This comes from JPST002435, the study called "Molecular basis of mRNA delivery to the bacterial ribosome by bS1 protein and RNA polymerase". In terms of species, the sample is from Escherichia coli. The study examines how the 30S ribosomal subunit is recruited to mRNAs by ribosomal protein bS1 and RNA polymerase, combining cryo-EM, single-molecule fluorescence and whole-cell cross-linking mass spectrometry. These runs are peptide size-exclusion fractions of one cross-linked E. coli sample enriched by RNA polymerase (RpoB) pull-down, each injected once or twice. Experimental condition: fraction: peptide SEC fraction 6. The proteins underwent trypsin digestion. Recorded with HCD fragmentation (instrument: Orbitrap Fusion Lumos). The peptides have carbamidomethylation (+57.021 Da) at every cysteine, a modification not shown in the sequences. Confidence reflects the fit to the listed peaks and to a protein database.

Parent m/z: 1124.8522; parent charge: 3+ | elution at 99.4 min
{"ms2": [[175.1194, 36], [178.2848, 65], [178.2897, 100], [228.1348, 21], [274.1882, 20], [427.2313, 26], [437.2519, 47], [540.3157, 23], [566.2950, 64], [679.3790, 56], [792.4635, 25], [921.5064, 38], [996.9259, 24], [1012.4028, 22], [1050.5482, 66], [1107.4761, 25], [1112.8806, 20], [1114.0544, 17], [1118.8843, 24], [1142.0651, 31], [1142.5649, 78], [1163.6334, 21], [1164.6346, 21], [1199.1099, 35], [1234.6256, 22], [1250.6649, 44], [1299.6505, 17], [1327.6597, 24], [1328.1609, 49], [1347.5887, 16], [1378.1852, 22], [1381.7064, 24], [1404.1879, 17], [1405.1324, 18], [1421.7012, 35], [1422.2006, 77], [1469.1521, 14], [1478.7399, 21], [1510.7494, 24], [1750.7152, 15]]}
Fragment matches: y1 175.1194, b2 228.1348, y2 274.1882, b4 427.2313, y3 437.2519, b5 540.3157, y4 566.2950, y5 679.3790, y6 792.4635, y7 921.5064, y8 1050.5482, y9 1163.6334, y9 13C 1164.6346, y10 1250.6649, y11 1381.7064, y12 1510.7494
Peptide call: NIAQLGYDEDEDQEELEMSLEEIIEYVR
Chance of being right: 99%
Chemical formula: C144H222N34O57S
Precursor mass error: +3.2 ppm
Matched intensity: 41%
Bond coverage: 15 of 27
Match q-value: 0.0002
Protein: UPF0149 protein YgfB (ygfB, P0A8C6)
Protein positions: 139-166
Observed mass: 3371.535 Da
Order taken from the database: N1-I2, A3-Q4, G6-L16